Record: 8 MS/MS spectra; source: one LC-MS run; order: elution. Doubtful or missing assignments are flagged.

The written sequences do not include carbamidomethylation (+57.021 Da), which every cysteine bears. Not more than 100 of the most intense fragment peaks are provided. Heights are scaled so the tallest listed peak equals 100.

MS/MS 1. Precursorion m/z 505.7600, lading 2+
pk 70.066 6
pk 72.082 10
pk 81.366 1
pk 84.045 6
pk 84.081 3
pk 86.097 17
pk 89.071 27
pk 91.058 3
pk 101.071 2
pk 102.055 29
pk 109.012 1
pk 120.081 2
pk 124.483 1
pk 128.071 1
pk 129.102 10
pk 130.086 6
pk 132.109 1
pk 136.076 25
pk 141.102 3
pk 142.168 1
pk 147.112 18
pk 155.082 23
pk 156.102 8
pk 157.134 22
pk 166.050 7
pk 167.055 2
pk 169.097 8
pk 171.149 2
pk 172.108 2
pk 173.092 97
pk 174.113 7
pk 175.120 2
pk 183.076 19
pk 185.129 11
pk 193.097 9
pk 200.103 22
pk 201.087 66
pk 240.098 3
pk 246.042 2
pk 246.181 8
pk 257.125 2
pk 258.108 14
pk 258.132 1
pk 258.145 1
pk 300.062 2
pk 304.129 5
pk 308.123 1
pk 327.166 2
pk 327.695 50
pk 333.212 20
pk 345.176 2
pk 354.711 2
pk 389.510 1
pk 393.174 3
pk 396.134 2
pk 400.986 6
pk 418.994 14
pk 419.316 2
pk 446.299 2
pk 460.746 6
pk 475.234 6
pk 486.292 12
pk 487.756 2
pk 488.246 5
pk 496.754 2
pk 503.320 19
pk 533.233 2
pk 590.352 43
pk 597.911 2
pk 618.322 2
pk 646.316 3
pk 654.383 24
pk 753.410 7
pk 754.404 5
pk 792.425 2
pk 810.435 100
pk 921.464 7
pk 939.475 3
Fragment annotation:
mz,ion
147.112,y(1) +K
246.181,y(2) +V
333.212,y(3) +S
446.299,y(4) +L
503.320,y(5) +G
590.352,y(6) +S
753.410,y(7) +Y
810.435,y(8) +G
939.475,y(9) +Q[+0.9840]
201.087,b(2) +AQ[+0.9840]
258.108,b(3) +G
129.102,y(1)-18
130.086,y(1)-17
486.292,y(5)-17
792.425,y(8)-18
921.464,y(9)-18
183.076,b(2)-18
240.098,b(3)-18
173.092,a(2)
496.754,precursor-18^2+
258.145,int(SGL)
308.123,int(GYS)
345.176,int(SGLS)
72.082,Imm-V
84.081,Imm-K-17
86.097,Imm-L/I
136.076,Imm-Y
Best candidate: AQ[+0.9840]GYSGLSVK
Conf.: secure, 99%
Not ruled out: none

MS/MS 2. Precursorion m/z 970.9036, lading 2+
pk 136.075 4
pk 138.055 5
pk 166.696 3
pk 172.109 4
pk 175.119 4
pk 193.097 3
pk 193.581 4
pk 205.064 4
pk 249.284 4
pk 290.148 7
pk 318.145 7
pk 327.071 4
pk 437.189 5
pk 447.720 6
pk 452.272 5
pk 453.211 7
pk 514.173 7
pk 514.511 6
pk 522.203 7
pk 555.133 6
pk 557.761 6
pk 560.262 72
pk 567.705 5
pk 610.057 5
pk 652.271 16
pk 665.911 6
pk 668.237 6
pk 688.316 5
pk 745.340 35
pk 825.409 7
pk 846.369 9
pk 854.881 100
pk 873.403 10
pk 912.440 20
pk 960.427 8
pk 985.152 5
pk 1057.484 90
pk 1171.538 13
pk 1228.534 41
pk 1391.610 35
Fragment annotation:
mz,ion
175.119,y(1) +R
560.262,y(4) +PCQ
688.316,y(5) +Q
745.340,y(6) +G
873.403,y(7) +Q
960.427,y(8) +S
1057.484,y(9) +P
1171.538,y(10) +N
1228.534,y(11) +G
1391.610,y(12) +Y
854.881,y(15)^2+ +PGY
846.369,y(15)-17^2+
318.145,int(PGY)
652.271,int(PGYYGN)
136.075,Imm-Y
Best candidate: CAPGYYGNPSQGQPCQR as its M+1 isotope
Conf.: probable, 90%
Not ruled out: none

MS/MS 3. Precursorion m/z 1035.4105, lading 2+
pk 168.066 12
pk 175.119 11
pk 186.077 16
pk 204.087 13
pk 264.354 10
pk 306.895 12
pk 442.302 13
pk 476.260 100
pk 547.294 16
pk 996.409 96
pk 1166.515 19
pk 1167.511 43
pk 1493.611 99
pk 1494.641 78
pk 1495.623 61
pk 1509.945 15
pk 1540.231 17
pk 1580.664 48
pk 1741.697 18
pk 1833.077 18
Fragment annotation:
mz,ion
175.119,y(1) +R
476.260,y(4) +PGF
547.294,y(5) +A
996.409,y(8) +CEC
1166.515,y(10) +GI
1493.611,y(13) +PDD
1580.664,y(14) +S
Best candidate: NGASCSPDDGICECAPGFR
Conf.: probable, 90%
Not ruled out: none

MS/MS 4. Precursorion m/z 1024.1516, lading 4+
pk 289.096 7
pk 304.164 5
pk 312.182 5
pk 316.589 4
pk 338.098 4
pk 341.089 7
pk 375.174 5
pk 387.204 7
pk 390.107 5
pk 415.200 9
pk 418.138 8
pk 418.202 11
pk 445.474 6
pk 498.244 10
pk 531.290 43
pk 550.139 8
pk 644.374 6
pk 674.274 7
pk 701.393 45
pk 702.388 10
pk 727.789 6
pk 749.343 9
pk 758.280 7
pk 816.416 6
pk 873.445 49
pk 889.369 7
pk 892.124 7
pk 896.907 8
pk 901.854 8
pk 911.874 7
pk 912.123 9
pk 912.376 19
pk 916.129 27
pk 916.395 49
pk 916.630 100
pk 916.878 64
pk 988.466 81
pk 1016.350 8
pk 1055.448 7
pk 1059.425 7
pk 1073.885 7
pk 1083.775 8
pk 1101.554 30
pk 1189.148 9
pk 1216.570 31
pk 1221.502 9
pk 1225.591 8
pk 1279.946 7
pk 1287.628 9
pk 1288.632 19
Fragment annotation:
mz,ion
304.164,y(2) +ER
418.202,y(3) +N
531.290,y(4) +L
644.374,y(5) +I
701.393,y(6) +G
816.416,y(7) +D
873.445,y(8) +G
988.466,y(9) +D
1101.554,y(10) +I
1216.570,y(11) +D
1287.628,y(12) +A
390.107,b(3) +CDN
550.139,b(4) +C
758.280,b(12)^2+
1016.350,b(17)^2+
1073.885,b(18)^2+ +N[+0.9840]
1279.946,b(23)-17^2+
418.138,int(DACA)
Best candidate: CDNCPYNHNPDQADTDNN[+0.9840]GEGDACAADIDGDGILNER
Conf.: uncertain, 45%
Not ruled out: CDNCPYNHNPDQADTDNNGEGDACAADIDGDGILNER as its M+1 isotope - outside chance, 25%; CDNCPYNHNPDQADTDN[+0.9840]NGEGDACAADIDGDGILNER - outside chance, 5%; CDNCPYNHN[+0.9840]PDQADTDNNGEGDACAADIDGDGILNER - outside chance, 5%

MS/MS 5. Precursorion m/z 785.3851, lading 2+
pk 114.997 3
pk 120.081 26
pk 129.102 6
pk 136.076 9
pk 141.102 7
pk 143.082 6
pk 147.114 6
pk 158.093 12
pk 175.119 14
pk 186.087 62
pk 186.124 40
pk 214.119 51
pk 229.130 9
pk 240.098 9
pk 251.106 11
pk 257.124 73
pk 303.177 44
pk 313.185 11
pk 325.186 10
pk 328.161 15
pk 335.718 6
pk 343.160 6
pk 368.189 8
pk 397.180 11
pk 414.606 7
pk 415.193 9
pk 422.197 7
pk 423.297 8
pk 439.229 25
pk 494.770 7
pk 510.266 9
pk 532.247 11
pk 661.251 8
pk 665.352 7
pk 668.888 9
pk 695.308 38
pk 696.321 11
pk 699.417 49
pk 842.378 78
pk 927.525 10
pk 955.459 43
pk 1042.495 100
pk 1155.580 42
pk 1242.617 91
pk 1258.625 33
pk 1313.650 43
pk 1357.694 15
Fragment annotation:
mz,ion
175.119,y(1) +R
303.177,y(3) +GA
532.247,y(5) +NN[+0.9840]
695.308,y(6) +Y
842.378,y(7) +F
955.459,y(8) +L
1042.495,y(9) +S
1155.580,y(10) +L
1242.617,y(11) +S
1313.650,y(12) +A
186.087,b(2) +NA
257.124,b(3) +A
328.161,b(4) +A
415.193,b(5) +S
240.098,b(3)-17
397.180,b(5)-18
510.266,b(6)-18
158.093,a(2)
229.130,a(3)
143.082,int(AA)
214.119,int(AAA)
120.081,Imm-F
136.076,Imm-Y
Best candidate: NAAASLSLFYNN[+0.9840]GAR
Conf.: secure, 98%
Not ruled out: none

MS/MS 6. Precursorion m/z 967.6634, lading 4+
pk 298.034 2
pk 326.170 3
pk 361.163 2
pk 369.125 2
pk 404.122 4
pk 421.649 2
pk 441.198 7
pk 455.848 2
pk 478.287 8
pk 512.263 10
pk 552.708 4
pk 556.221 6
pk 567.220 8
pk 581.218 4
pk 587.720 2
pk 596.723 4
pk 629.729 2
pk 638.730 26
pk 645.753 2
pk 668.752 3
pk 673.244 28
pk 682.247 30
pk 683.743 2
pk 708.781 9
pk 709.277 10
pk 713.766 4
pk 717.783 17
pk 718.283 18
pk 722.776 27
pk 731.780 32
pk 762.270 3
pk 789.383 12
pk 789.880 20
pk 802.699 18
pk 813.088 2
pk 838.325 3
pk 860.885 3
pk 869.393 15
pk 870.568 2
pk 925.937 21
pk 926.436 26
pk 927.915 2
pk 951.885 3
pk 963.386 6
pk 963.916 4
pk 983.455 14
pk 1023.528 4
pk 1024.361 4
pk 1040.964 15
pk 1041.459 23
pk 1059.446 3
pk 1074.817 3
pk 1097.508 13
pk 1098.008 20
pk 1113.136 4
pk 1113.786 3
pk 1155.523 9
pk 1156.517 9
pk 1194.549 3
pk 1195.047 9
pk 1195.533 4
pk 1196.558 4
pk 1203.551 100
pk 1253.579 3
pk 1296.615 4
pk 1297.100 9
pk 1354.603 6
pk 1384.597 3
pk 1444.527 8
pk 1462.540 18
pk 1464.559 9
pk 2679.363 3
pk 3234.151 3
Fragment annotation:
mz,ion
478.287,y(3) +FRR
1023.528,y(8)
512.263,y(8)^2+
789.383,y(13)^2+
869.393,y(14)^2+ +C
925.937,y(15)^2+ +I
983.455,y(16)^2+ +D
1040.964,y(17)^2+ +D
1097.508,y(18)^2+ +I
1203.551,y(20)^2+ +PD
802.699,y(20)^3+
1296.615,y(22)^2+ +SV
1155.523,y(29)^3+
404.122,b(4)
762.270,b(7) +KDD
1024.361,b(9) +FD
581.218,b(10)^2+ +H
638.730,b(11)^2+ +D
682.247,b(12)^2+ +S
1462.540,b(13) +V
731.780,b(13)^2+
951.885,b(17)^2+
860.885,y(14)-17^2+
1194.549,y(20)-18^2+
1195.047,y(20)-17^2+
629.729,b(11)-18^2+
673.244,b(12)-18^2+
1444.527,b(13)-18
722.776,b(13)-18^2+
326.170,int(PDI)
441.198,int(PDID)
556.221,int(PDIDD)
789.880,y(13)^2+ isotope
926.436,y(15)^2+ isotope
1041.459,y(17)^2+ isotope
1098.008,y(18)^2+ isotope
Best candidate: GDACKDDFDHDSVPDIDDICPENVDISETDFRR
Conf.: probable, 90%
Not ruled out: none

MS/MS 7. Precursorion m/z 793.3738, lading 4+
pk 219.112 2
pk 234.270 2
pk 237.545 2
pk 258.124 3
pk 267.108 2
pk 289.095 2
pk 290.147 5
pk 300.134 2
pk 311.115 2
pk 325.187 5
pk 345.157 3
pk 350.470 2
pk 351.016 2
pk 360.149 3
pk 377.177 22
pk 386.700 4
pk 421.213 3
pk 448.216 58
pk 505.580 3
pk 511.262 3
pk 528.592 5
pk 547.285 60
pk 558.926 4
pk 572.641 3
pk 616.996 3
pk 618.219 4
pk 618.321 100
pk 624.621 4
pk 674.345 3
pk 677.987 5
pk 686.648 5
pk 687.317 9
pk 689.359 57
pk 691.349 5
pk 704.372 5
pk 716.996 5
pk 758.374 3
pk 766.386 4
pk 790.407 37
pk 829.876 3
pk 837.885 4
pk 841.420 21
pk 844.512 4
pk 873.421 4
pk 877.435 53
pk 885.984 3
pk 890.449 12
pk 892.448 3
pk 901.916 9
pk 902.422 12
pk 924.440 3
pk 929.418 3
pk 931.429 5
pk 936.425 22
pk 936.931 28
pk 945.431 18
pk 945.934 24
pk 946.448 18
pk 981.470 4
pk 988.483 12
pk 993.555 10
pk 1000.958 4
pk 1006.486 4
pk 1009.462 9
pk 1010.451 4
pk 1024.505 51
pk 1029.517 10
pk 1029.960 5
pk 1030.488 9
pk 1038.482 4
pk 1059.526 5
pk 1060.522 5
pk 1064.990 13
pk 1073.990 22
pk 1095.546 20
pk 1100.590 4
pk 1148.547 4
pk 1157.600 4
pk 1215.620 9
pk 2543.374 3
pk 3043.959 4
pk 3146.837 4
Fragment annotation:
mz,ion
290.147,y(2) +DR
377.177,y(3) +S
448.216,y(4) +A
547.285,y(5) +V
618.321,y(6) +A
689.359,y(7) +A
790.407,y(8) +T
877.435,y(9) +S
1024.505,y(10) +F
1095.546,y(11) +A
511.262,b(4)
890.449,b(7) +IHE
1100.590,b(9) +PL
1215.620,b(10) +D
837.885,b(14)^2+
873.421,b(15)^2+ +A
901.916,b(16)^2+ +G
945.431,b(17)^2+ +S
1038.482,b(18)^2+ +W
1073.990,b(19)^2+ +A
360.149,y(3)-17
386.700,y(8)-18^2+
1006.486,y(10)-18
936.425,b(17)-18^2+
936.931,b(17)-17^2+
1029.960,b(18)-17^2+
1064.990,b(19)-18^2+
219.112,int(AF)
258.124,int(WA)
267.108,int(HE)
289.095,int(CAG)
325.187,int(PNL)
345.157,int(SWA)
704.372,int(PNLIHE)
902.422,b(16)^2+ isotope
945.934,b(17)^2+ isotope
Best candidate: WPNLIHEPLDQGNCAGSWAFSTAAVASDR
Conf.: secure, 99%
Not ruled out: none

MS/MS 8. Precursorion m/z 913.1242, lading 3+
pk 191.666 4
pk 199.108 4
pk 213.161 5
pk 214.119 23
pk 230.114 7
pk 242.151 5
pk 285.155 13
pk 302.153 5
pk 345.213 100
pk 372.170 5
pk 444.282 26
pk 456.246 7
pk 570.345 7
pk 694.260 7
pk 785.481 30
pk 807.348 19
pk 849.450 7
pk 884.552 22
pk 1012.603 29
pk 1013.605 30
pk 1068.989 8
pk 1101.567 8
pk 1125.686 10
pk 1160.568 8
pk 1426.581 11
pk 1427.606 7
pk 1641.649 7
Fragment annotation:
mz,ion
345.213,y(3) +PTK
444.282,y(4) +V
785.481,y(7) +DLL
884.552,y(8) +V
1012.603,y(9) +Q
1125.686,y(10) +L
214.119,b(2) +VN
285.155,b(3) +A
1426.581,b(13)
199.108,int(PT)
213.161,int(LV)
242.151,int(LQ)
456.246,int(LQVD)
1013.605,y(9) isotope
Best candidate: VNAWTSGHN[+0.9840]DQSQWLQVDLLVPTK
Conf.: uncertain, 45%
Not ruled out: VNAWTSGHNDQSQ[+0.9840]WLQVDLLVPTK - outside chance, 25%; VNAWTSGHNDQ[+0.9840]SQWLQVDLLVPTK - outside chance, 20%
Positional isomers that this scan does not fully resolve.

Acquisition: The analysed material came from Homo sapiens. Sample details: strain: OVCAR433; material: exosomes from cell culture; health: epithelial ovarian cancer; method: Q Exactive LC-MS/MS. The protease here was trypsin. Fragmentation technique: HCD.